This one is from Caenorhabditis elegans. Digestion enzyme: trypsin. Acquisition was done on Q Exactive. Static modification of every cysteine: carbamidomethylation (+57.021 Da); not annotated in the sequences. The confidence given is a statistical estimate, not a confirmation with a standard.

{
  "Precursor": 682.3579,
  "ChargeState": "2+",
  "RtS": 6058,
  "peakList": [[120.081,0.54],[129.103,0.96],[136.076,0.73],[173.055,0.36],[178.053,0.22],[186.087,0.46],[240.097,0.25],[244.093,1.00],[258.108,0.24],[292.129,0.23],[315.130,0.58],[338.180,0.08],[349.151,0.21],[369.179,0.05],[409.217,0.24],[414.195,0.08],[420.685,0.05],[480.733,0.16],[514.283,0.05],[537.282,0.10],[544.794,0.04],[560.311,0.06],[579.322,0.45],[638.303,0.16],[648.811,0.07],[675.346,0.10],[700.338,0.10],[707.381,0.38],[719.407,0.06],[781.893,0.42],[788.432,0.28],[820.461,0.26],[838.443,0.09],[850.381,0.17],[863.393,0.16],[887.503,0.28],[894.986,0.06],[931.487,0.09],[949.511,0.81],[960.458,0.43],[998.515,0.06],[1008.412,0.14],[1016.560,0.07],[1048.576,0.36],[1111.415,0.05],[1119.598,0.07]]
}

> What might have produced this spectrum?
  ANYQVIDWVQK | 0.90

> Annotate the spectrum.
y1-H2O at 129.103, Y immonium at 136.076, b2 at 186.087, y5²⁺ at 338.180, b3 at 349.151, y5 at 675.346, y6 at 788.432, y7 at 887.503
Likely also present: DGAAVELQGLAYR, 2+, precursor 681.85. Ions: b2 at 173.055, b3 at 244.093, b4 at 315.130, y3 at 409.217, b5 at 414.195, y5 at 579.322, y6 at 707.381, y8 at 949.511, y9 at 1048.576